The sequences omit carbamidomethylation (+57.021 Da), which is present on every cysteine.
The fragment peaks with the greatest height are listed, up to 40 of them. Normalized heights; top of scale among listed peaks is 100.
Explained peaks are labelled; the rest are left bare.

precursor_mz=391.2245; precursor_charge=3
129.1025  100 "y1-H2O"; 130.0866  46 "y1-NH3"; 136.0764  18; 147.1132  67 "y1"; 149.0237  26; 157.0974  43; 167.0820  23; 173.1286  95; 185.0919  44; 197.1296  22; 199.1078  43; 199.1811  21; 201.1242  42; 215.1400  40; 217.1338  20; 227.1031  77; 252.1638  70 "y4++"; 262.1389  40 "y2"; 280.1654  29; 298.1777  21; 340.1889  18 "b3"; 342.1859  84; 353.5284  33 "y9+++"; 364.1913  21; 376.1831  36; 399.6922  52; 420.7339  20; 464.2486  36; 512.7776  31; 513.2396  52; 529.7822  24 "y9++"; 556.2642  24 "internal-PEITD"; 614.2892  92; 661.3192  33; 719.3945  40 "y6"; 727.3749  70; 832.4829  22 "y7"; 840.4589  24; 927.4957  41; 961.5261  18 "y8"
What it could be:
* LPEITDLKDK, probability 99%
PTMs: none; Error: +1.8 ppm; Explained intensity: 30%; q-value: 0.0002; Neutral mass: 1170.652 Da; Order not fixed by the main ion series: T5-D6, L7-K8

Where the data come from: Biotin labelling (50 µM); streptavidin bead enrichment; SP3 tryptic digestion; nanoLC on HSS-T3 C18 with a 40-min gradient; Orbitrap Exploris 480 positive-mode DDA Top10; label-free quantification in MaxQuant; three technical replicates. The sample: organism: Plasmodium falciparum; strain: NF54; extract: streptavidin pull-down of biotinylated proteins; method: nanoLC-MS/MS Orbitrap Exploris 480 DDA positive mode. For digestion, trypsin was used. Fragmentation was done with HCD.